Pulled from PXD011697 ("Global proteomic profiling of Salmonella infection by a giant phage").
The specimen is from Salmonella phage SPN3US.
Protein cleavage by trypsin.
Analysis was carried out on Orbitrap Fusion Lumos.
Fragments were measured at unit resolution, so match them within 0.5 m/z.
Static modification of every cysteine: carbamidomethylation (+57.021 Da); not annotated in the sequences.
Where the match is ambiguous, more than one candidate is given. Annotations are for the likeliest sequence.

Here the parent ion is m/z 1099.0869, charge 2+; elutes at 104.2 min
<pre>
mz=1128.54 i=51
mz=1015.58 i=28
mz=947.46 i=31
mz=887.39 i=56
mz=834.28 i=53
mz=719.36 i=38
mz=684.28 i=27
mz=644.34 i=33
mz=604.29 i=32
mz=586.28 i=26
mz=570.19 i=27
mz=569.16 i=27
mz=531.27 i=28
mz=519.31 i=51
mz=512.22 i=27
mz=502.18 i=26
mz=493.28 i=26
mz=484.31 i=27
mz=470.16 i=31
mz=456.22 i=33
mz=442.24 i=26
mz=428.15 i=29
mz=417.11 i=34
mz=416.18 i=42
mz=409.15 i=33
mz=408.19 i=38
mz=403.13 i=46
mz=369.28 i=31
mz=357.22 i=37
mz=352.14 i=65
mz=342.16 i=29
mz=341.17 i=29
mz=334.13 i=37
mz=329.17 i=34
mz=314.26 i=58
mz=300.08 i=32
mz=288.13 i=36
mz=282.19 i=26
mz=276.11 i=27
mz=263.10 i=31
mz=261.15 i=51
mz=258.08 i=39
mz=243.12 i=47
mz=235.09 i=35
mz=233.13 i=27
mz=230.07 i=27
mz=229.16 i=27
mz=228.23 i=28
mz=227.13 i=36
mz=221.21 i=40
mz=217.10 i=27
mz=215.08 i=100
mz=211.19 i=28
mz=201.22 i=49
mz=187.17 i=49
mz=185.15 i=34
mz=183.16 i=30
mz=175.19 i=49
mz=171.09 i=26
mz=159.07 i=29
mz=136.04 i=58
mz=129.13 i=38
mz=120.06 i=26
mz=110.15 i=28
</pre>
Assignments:
- imm W, 159.07
- y1, 175.19
- a2, 187.17
- b2, 215.08
- b3, 314.26
- y3, 416.18
- y4, 531.27
- y5, 644.34
- y7, 887.39
- y8, 1015.58
- y9, 1128.54
Suggested sequence: TLVINADENVLQGWLDLQR, firm, 99%
Modified residues: none | Chemical formula: C97H157N27O31 | Calculated mass: 2196.1539 Da | Error: +2.4 ppm | Bonds covered: 9 of 18 | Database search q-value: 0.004 | Measured neutral mass: 2196.159 Da